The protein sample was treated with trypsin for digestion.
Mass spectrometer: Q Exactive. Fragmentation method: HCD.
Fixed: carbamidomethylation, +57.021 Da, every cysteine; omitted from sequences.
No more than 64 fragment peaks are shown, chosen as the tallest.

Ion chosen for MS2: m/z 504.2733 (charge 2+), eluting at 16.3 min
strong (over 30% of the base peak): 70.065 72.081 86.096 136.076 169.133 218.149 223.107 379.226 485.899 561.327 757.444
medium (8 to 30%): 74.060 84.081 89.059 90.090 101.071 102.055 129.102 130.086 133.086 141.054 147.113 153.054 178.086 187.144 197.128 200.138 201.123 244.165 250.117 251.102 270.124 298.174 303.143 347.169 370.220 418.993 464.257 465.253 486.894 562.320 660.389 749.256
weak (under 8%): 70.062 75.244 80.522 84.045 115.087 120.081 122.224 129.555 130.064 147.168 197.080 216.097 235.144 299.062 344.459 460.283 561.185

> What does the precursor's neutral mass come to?
By the relation M = (m/z − 1.00728) × 2, M is 1006.532 Da.

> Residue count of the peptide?
9 residues long.

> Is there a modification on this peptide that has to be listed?
No modification to report.

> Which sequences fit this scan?
YSPVTLEAK
Posterior probability: 0.99

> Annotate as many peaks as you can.
147.113 y1; 218.149 y2; 460.283 y4; 561.327 y5; 660.389 y6; 757.444 y7; 379.226 y7^2; 251.102 b2; 129.102 y1-18; 130.086 y1-17; 200.138 y2-18; 201.123 y2-17; 370.220 y7-18^2; 223.107 a2; 169.133 internal-PV-28; 197.128 internal-PV; 298.174 internal-PVT; 70.065 Imm-P; 72.081 Imm-V; 74.060 Imm-T; 84.045 Imm-E-18; 84.081 Imm-K-17; 86.096 Imm-L/I; 102.055 Imm-E; 136.076 Imm-Y

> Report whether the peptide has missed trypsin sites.
None were missed.